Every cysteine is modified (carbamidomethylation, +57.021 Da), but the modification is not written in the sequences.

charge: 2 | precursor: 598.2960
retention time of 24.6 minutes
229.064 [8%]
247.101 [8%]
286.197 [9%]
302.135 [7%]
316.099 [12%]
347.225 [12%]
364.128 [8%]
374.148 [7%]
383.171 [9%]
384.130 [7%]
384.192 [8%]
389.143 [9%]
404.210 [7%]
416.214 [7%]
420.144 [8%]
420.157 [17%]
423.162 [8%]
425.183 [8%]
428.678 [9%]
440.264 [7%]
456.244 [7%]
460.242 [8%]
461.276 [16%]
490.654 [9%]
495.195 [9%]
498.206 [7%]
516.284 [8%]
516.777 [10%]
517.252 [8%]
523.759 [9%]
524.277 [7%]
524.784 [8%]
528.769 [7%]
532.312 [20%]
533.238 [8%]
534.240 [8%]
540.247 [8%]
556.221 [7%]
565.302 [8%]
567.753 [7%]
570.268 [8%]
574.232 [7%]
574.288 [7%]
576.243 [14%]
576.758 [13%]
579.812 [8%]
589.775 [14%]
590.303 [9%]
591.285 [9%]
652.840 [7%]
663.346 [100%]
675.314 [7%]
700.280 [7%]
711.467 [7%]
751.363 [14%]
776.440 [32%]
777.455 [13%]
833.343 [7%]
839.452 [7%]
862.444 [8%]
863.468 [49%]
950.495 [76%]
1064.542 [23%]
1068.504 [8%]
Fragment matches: 347.225 y3 +VTK, 461.276 y4 +N, 532.312 y5 +A, 663.346 y6 +M, 776.440 y7 +I, 863.468 y8 +S, 950.495 y9 +S, 1064.542 y10 +N, 420.157 b4, 533.238 b5 +I, 523.759 y10-H2O++, 229.064 b2-NH3, 316.099 b3-NH3, 589.775 precursor-NH3++
Proposed peptide: MNSSIMANVTK, 0.50 / MNSSLMANVTK, 0.50
Measured neutral mass: 1194.577 Da

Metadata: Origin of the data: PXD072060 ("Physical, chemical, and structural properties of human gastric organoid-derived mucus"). The study covers Homo sapiens and Sus scrofa domesticus. Digested with trypsin. Acquired on Bruker Daltonics timsTOF series.